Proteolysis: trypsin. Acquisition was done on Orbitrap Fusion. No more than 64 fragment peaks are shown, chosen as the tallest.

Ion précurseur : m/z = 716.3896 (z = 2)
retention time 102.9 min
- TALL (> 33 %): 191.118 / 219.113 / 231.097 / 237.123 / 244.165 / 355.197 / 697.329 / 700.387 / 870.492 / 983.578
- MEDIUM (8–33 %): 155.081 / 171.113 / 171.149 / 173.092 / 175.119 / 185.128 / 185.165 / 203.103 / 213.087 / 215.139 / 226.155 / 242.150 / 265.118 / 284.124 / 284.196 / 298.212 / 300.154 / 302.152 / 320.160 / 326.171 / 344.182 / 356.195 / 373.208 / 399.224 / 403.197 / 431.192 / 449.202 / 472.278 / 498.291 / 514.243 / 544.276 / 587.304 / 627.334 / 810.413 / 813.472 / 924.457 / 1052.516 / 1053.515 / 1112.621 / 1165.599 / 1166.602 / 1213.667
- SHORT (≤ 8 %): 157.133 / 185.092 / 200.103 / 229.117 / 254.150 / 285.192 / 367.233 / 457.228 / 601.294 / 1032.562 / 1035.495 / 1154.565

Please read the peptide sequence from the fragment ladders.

The precursor at m/z 716.3896, charge 2+, has a neutral mass of 1430.765 Da.

Take water plus a proton (19.018) as the start and read the y series from the C-terminus:
y2 244.165: +225.147 = a gap that may be K + P (this step gives no order)
y3 373.208: +129.043 = E
y4 472.278: +99.070 = V
y5 587.304: +115.026 = D
y6 700.387: +113.083 = L/I
y7 813.472: +113.085 = L/I
y8 870.492: +57.020 = G
y9 983.578: +113.086 = L/I
y10 1112.621: +129.043 = E
y11 1213.667: +101.046 = T
Mass difference, last y ion to MH+: 218.10 = a gap that may be A + F (this step gives no order)

The b ions, taken from the N-terminus, build up from a proton (1.007):
b2 219.113: +218.106 = a gap that may be A + F (this step gives no order)
b3 320.160: +101.047 = T
b4 449.202: +129.042 = E

So far the sequence reads [gap 218.106]TELGLLDVE[gap 225.147], with masses in place of the unread parts. Any L could be I.

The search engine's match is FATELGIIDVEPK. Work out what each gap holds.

FA accounts for the 218.106 gap (calc. 218.106).
PK accounts for the 225.147 gap (calc. 225.148).
Whole peptide: calculated 1430.766 Da, measured 1430.765.

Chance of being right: 0.99
Fragment assignments: 155.081 internal AT-H2O, 171.113 internal LG, 173.092 internal AT, 191.118 a2, 203.103 internal TE-CO, 213.087 internal TE-H2O, 219.113 b2, 226.155 y2-H2O, 229.117 internal ID, 231.097 internal TE, 244.165 y2, 284.196 internal LGI, 300.154 internal ELG, 302.152 b3-H2O, 320.160 b3, 326.171 internal VEP, 344.182 internal TEL, 355.197 y3-H2O, 373.208 y3, 399.224 internal GIID, 431.192 b4-H2O, 449.202 b4, 457.228 internal IDVE, 472.278 y4, 544.276 b5-H2O, 587.304 y5, 601.294 b6-H2O, 700.387 y6, 813.472 y7, 870.492 y8, 983.578 y9, 1112.621 y10, 1213.667 y11